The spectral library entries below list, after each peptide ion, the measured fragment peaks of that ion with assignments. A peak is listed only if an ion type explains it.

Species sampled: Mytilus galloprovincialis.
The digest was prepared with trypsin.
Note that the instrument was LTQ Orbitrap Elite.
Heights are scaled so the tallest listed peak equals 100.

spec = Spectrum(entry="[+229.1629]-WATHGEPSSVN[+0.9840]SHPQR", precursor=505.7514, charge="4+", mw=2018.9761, mass_to_charge=np.array([110.071, 157.097, 167.082, 175.119, 185.092, 195.087, 225.098, 226.119, 230.170, 286.150, 303.176, 324.129, 383.204, 400.230, 416.248, 459.291, 487.287, 537.289, 560.337, 570.323, 588.334, 624.322, 697.395, 722.321, 725.392, 739.350, 782.416, 883.460, 911.458, 925.451, 1012.478]), height=np.array([100, 6, 4, 19, 4, 6, 7, 6, 27, 4, 6, 4, 8, 68, 9, 4, 20, 10, 5, 10, 45, 29, 3, 7, 5, 35, 3, 7, 15, 4, 17]), label=["imm(H)", "int PS-CO", "int PS-H2O", "y1", "int PS", "int HG", "int SH", "int PQ", "intact tag", "y2-NH3", "y2", "int HGE", "y3-NH3", "y3", "b1", "a2", "b2", "y4", "a3", "b3-H2O", "b3", "y5", "a4", "y6-NH3", "b4", "y6", "b5", "a6", "b6", "y8", "y9"])
Confidence: secure, 99%